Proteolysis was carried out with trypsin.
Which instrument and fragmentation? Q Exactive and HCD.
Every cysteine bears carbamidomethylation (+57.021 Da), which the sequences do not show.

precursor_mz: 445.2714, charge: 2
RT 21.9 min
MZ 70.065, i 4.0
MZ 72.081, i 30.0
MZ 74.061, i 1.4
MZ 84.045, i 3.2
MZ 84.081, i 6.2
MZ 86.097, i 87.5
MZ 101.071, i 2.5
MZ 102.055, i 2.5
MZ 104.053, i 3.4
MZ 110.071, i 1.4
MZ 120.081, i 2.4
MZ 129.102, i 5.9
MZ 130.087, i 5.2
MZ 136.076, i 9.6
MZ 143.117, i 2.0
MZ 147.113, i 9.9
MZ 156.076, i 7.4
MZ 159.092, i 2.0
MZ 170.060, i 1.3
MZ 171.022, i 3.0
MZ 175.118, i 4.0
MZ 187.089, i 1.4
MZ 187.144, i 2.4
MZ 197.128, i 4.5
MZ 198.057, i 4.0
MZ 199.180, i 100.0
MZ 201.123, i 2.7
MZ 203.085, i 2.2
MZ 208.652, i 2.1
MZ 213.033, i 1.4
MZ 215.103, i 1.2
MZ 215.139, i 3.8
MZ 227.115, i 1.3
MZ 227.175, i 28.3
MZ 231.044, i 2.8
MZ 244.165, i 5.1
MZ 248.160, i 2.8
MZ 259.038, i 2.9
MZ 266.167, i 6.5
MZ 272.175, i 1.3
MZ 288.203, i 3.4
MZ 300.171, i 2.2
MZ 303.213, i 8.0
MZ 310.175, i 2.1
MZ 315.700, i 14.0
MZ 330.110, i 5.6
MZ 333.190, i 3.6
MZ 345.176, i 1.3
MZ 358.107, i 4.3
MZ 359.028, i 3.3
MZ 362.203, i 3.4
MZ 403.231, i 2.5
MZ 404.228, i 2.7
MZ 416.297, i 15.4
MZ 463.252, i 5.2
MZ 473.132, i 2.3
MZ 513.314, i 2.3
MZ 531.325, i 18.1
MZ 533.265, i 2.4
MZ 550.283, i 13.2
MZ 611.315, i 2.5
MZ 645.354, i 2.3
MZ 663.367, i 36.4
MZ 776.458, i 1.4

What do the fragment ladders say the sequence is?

For precursor m/z 445.2714 and charge 2+: neutral mass 888.528 Da.

We read the y series from the C-terminus, starting from water plus a proton (19.018):
y1 147.113: +128.095 = K
y2 248.160: +101.047 = T
y3 362.203: +114.043 = N
y4 463.252: +101.049 = T
y5 550.283: +87.031 = S
y6 663.367: +113.084 = L/I
y7 776.458: +113.091 = L/I
Gap from the last y ion to MH+: 113.08 = L/I

The match is LILSTNTK (calculated mass 888.528 Da). The steps do not tell L from I, so the letters chosen there are not shown by the ladders.

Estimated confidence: confident, 99%
Peak identities: a2 199.180 | immonium L/I 86.097 | y6 663.367 | b2 227.175 | y5 550.283 | y1 147.113 | immonium K-NH3 84.081 | y1-H2O 129.102 | y4 463.252 | y1-NH3 130.087 | y3 362.203 | y2 248.160 | internal LS 201.123 | y6-H2O 645.354 | y7 776.458 | immonium T 74.061 | y3-NH3 345.176